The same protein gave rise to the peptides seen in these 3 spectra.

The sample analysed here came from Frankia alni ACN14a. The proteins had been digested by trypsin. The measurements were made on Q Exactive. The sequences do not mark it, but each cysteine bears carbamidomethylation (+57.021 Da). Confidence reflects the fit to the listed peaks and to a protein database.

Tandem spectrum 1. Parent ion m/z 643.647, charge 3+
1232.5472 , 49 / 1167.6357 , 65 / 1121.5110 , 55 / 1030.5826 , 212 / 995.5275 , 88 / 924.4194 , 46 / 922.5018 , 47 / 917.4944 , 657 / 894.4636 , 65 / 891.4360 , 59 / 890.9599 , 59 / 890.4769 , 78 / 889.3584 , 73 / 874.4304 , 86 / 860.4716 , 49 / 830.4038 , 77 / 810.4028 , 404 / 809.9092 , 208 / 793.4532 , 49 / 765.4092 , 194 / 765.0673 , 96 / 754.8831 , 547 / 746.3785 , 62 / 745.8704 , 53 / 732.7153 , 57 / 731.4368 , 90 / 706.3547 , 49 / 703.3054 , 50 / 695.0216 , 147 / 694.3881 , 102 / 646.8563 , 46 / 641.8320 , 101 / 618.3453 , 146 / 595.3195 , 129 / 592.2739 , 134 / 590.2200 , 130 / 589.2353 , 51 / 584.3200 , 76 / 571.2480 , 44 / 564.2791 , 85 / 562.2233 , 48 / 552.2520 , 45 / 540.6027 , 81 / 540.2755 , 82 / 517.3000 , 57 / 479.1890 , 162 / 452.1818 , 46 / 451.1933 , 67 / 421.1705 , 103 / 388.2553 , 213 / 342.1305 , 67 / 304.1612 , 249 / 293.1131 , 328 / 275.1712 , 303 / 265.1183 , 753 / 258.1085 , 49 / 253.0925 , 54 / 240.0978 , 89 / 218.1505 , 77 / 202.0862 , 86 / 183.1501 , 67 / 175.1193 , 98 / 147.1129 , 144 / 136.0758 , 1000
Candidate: YEQPEDHIGELTEIGAK
Est. probability: 0.99
Peak identities:
1232.5472 , 49 "n/a" / 1167.6357 , 65 "y11" / 1121.5110 , 55 "n/a" / 1030.5826 , 212 "y10" / 995.5275 , 88 "n/a" / 924.4194 , 46 "n/a" / 922.5018 , 47 "n/a" / 917.4944 , 657 "y9" / 894.4636 , 65 "n/a" / 891.4360 , 59 "n/a" / 890.9599 , 59 "n/a" / 890.4769 , 78 "n/a" / 889.3584 , 73 "n/a" / 874.4304 , 86 "y16-H2O 2+" / 860.4716 , 49 "y8" / 830.4038 , 77 "n/a" / 810.4028 , 404 "y15-NH3 2+" / 809.9092 , 208 "y15-H2O 2+" / 793.4532 , 49 "n/a" / 765.4092 , 194 "n/a" / 765.0673 , 96 "n/a" / 754.8831 , 547 "y14 2+" / 746.3785 , 62 "y14-H2O 2+ iso1" / 745.8704 , 53 "y14-H2O 2+" / 732.7153 , 57 "n/a" / 731.4368 , 90 "y7" / 706.3547 , 49 "y13 2+" / 703.3054 , 50 "n/a" / 695.0216 , 147 "n/a" / 694.3881 , 102 "n/a" / 646.8563 , 46 "n/a" / 641.8320 , 101 "y12 2+" / 618.3453 , 146 "y6" / 595.3195 , 129 "n/a" / 592.2739 , 134 "int(PEDHI)" / 590.2200 , 130 "n/a" / 589.2353 , 51 "n/a" / 584.3200 , 76 "y11 2+" / 571.2480 , 44 "n/a" / 564.2791 , 85 "n/a" / 562.2233 , 48 "n/a" / 552.2520 , 45 "n/a" / 540.6027 , 81 "n/a" / 540.2755 , 82 "n/a" / 517.3000 , 57 "y5" / 479.1890 , 162 "int(PEDH)" / 452.1818 , 46 "n/a" / 451.1933 , 67 "n/a" / 421.1705 , 103 "b3" / 388.2553 , 213 "y4" / 342.1305 , 67 "int(PED)" / 304.1612 , 249 "n/a" / 293.1131 , 328 "b2" / 275.1712 , 303 "y3" / 265.1183 , 753 "a2" / 258.1085 , 49 "int(EQ)" / 253.0925 , 54 "int(DH)" / 240.0978 , 89 "int(EQ-H2O)" / 218.1505 , 77 "y2" / 202.0862 , 86 "n/a" / 183.1501 , 67 "n/a" / 175.1193 , 98 "n/a" / 147.1129 , 144 "y1" / 136.0758 , 1000 "imm. Y"

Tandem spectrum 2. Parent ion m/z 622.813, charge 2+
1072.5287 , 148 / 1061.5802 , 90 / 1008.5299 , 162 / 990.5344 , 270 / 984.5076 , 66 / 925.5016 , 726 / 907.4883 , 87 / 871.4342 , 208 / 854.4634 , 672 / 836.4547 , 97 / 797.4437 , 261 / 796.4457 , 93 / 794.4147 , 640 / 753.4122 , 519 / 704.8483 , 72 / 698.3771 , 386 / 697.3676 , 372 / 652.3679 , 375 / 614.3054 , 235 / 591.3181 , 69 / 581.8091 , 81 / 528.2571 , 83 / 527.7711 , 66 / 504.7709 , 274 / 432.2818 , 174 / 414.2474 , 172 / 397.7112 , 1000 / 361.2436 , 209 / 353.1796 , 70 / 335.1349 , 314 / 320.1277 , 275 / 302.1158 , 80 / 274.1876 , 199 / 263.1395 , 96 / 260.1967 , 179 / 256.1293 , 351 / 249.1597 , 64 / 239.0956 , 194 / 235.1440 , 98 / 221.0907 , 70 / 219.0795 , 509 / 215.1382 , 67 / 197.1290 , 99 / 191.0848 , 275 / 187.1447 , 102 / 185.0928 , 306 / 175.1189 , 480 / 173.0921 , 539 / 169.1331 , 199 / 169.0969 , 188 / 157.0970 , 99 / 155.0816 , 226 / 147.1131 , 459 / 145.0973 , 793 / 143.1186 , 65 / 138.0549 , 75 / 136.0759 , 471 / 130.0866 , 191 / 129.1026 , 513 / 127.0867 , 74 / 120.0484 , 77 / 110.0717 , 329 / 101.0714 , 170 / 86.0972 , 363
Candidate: TAM[Oxidation]ATTGYATLK
Est. probability: 0.99
Peak identities:
1072.5287 , 148 "y10" / 1061.5802 , 90 "n/a" / 1008.5299 , 162 "y10-CH4SO" / 990.5344 , 270 "n/a" / 984.5076 , 66 "n/a" / 925.5016 , 726 "y9" / 907.4883 , 87 "y9-H2O" / 871.4342 , 208 "n/a" / 854.4634 , 672 "y8" / 836.4547 , 97 "y8-H2O" / 797.4437 , 261 "n/a" / 796.4457 , 93 "n/a" / 794.4147 , 640 "n/a" / 753.4122 , 519 "y7" / 704.8483 , 72 "n/a" / 698.3771 , 386 "n/a" / 697.3676 , 372 "n/a" / 652.3679 , 375 "y6" / 614.3054 , 235 "precursor-NH3 2+" / 591.3181 , 69 "n/a" / 581.8091 , 81 "n/a" / 528.2571 , 83 "y10-NH3 2+" / 527.7711 , 66 "y10-H2O 2+" / 504.7709 , 274 "n/a" / 432.2818 , 174 "y4" / 414.2474 , 172 "n/a" / 397.7112 , 1000 "n/a" / 361.2436 , 209 "y3" / 353.1796 , 70 "n/a" / 335.1349 , 314 "n/a" / 320.1277 , 275 "b3" / 302.1158 , 80 "b3-H2O" / 274.1876 , 199 "n/a" / 263.1395 , 96 "n/a" / 260.1967 , 179 "y2" / 256.1293 , 351 "b3-CH4SO" / 249.1597 , 64 "n/a" / 239.0956 , 194 "n/a" / 235.1440 , 98 "n/a" / 221.0907 , 70 "int(GY)" / 219.0795 , 509 "int(AM[Oxidation])" / 215.1382 , 67 "int(TL)" / 197.1290 , 99 "int(TL-H2O)" / 191.0848 , 275 "int(AM[Oxidation]-CO)" / 187.1447 , 102 "int(TL-CO)" / 185.0928 , 306 "n/a" / 175.1189 , 480 "n/a" / 173.0921 , 539 "b2" / 169.1331 , 199 "n/a" / 169.0969 , 188 "n/a" / 157.0970 , 99 "n/a" / 155.0816 , 226 "b2-H2O" / 147.1131 , 459 "y1" / 145.0973 , 793 "a2" / 143.1186 , 65 "n/a" / 138.0549 , 75 "n/a" / 136.0759 , 471 "imm. Y" / 130.0866 , 191 "y1-NH3" / 129.1026 , 513 "y1-H2O" / 127.0867 , 74 "n/a" / 120.0484 , 77 "n/a" / 110.0717 , 329 "n/a" / 101.0714 , 170 "n/a" / 86.0972 , 363 "imm. L/I"

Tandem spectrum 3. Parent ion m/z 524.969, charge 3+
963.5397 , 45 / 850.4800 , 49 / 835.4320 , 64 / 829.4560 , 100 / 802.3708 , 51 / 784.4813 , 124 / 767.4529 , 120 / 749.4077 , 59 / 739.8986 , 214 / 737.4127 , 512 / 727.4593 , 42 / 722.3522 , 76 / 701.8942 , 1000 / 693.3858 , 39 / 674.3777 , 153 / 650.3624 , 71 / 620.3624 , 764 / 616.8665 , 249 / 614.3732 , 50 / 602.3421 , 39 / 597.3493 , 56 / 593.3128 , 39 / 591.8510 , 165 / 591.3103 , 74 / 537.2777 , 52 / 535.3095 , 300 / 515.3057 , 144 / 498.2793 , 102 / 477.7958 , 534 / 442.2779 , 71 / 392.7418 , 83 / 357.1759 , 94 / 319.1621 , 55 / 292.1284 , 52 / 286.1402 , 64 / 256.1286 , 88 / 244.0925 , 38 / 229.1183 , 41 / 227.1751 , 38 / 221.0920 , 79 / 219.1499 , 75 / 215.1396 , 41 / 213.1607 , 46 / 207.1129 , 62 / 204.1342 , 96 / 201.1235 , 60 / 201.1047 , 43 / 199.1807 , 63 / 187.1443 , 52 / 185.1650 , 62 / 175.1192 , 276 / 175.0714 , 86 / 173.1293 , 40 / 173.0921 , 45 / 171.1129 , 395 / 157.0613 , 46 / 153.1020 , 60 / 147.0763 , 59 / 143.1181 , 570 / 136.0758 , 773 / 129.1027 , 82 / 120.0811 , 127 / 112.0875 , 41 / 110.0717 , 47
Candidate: VAYGLDAVGIVPSRR
Est. probability: 0.99
Peak identities:
963.5397 , 45 "n/a" / 850.4800 , 49 "n/a" / 835.4320 , 64 "n/a" / 829.4560 , 100 "n/a" / 802.3708 , 51 "n/a" / 784.4813 , 124 "y7" / 767.4529 , 120 "y7-NH3" / 749.4077 , 59 "n/a" / 739.8986 , 214 "n/a" / 737.4127 , 512 "y14 2+" / 727.4593 , 42 "y6" / 722.3522 , 76 "n/a" / 701.8942 , 1000 "y13 2+" / 693.3858 , 39 "y13-NH3 2+" / 674.3777 , 153 "n/a" / 650.3624 , 71 "n/a" / 620.3624 , 764 "y12 2+" / 616.8665 , 249 "n/a" / 614.3732 , 50 "y5" / 602.3421 , 39 "n/a" / 597.3493 , 56 "y5-NH3" / 593.3128 , 39 "n/a" / 591.8510 , 165 "y11 2+" / 591.3103 , 74 "n/a" / 537.2777 , 52 "n/a" / 535.3095 , 300 "y10 2+" / 515.3057 , 144 "y4" / 498.2793 , 102 "y4-NH3" / 477.7958 , 534 "y9 2+" / 442.2779 , 71 "y8 2+" / 392.7418 , 83 "y7 2+" / 357.1759 , 94 "int(GLDA)" / 319.1621 , 55 "n/a" / 292.1284 , 52 "int(AYG)" / 286.1402 , 64 "int(GLD)" / 256.1286 , 88 "n/a" / 244.0925 , 38 "n/a" / 229.1183 , 41 "int(LD)" / 227.1751 , 38 "n/a" / 221.0920 , 79 "int(YG)" / 219.1499 , 75 "n/a" / 215.1396 , 41 "n/a" / 213.1607 , 46 "int(IV)" / 207.1129 , 62 "n/a" / 204.1342 , 96 "n/a" / 201.1235 , 60 "int(LD-CO)" / 201.1047 , 43 "n/a" / 199.1807 , 63 "n/a" / 187.1443 , 52 "n/a" / 185.1650 , 62 "int(IV-CO)" / 175.1192 , 276 "y1" / 175.0714 , 86 "n/a" / 173.1293 , 40 "n/a" / 173.0921 , 45 "n/a" / 171.1129 , 395 "b2" / 157.0613 , 46 "n/a" / 153.1020 , 60 "b2-H2O" / 147.0763 , 59 "n/a" / 143.1181 , 570 "a2" / 136.0758 , 773 "imm. Y" / 129.1027 , 82 "n/a" / 120.0811 , 127 "n/a" / 112.0875 , 41 "imm. R-NH3" / 110.0717 , 47 "n/a"

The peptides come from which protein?
Inosine-5'-monophosphate dehydrogenase (FRAAL1140, Q0RRL4).

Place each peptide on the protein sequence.
VAYGLDAVGIVPSRR (14-28), YEQPEDHIGELTEIGAK (85-101), TAMATTGYATLK (352-363).

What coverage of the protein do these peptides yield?
covered=44; length=376 residues; coverage=12%